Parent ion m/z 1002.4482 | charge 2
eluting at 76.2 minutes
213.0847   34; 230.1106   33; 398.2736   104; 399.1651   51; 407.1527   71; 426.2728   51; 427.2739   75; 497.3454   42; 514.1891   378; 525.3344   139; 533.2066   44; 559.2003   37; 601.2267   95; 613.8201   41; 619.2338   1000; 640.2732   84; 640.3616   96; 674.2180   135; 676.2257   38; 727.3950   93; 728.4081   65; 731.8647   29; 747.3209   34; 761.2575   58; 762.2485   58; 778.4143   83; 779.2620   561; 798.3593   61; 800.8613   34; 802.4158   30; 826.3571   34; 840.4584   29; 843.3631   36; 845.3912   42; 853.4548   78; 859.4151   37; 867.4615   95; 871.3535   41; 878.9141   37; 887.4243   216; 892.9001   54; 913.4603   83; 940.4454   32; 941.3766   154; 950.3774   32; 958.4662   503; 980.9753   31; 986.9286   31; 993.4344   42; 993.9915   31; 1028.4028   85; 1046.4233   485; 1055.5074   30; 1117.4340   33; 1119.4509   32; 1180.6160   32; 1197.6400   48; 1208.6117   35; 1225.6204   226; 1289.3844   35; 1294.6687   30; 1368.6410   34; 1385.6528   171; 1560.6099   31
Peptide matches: {"ALGALVDSC(cam)APGLC(cam)PDWDS": "99%"}
Modifications: carbamidomethylation on C9 and carbamidomethylation on C14
Formula: C85H130N22O30S2
Species: Homo sapiens
Precursor neutral mass: 2002.882 Da
Order taken from the database: A1-L5, G12-L13, P15-D16, W17-S19
Peak assignments:
407.1527: y3
619.2338: y5
779.2620: y6
1046.4233: y9
426.2728: b5
525.3344: b6
640.3616: b7
727.3950: b8
887.4243: b9
958.4662: b10
1055.5074: b11
1225.6204: b13
1385.6528: b14
601.2267: y5-H2O
761.2575: y6-H2O
1028.4028: y9-H2O
1560.6099: y14-H2O
940.4454: b10-H2O
398.2736: a5
497.3454: a6
993.4344: p-H2O^2
213.0847: internal-PD
399.1651: internal-PDW
514.1891: internal-PDWD
640.2732: internal-PGLC(cam)PD

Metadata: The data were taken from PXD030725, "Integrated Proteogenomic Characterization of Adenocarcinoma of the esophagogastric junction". Organism: Homo sapiens. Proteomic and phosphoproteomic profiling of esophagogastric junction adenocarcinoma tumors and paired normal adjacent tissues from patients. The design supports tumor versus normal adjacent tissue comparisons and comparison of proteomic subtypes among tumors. Tissue ground under liquid nitrogen, lysed, TCA precipitated, trypsin digested; phosphopeptides enriched by IMAC; nanoElute reversed-phase gradient, timsTOF Pro in PASEF mode. Sample conditions: material: esophagogastric junction tissue. Enzyme used for proteolysis: trypsin.